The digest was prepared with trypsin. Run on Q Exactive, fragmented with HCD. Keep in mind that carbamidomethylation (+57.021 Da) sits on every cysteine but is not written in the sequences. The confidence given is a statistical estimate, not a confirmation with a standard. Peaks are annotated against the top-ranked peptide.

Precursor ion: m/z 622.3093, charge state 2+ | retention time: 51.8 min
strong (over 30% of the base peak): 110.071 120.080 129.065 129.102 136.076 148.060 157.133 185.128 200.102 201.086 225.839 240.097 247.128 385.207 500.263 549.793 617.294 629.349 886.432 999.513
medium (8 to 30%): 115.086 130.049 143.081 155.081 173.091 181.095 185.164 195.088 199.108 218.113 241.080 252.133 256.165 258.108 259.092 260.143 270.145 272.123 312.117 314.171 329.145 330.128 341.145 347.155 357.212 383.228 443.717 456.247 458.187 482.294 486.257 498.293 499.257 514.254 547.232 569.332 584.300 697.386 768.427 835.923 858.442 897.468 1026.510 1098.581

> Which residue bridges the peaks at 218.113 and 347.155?
Gap of 129.042 observed, consistent with residue mass 129.043 for glutamate (E).

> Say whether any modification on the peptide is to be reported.
None to report.

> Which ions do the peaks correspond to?
218.113 y2 +QA; 347.155 y3 +E; 547.232 y5 +AE; 185.128 b2 +IA; 256.165 b3 +A; 385.207 b4 +E; 498.293 b5 +I; 569.332 b6 +A; 697.386 b7 +Q; 768.427 b8 +A; 897.468 b9 +E; 1026.510 b10 +E; 200.102 y2-H2O; 201.086 y2-NH3; 329.145 y3-H2O; 330.128 y3-NH3; 458.187 y4-H2O; 157.133 a2; 357.212 a4; 272.123 AAE internal; 314.171 AEI internal

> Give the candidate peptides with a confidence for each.
IAAEIAQAEEQA
Posterior probability: 99%
Other candidates: none in contention

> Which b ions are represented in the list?
b2, b3, b4, b5, b6, b7, b8, b9 and b10.

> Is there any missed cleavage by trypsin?
No missed cleavages.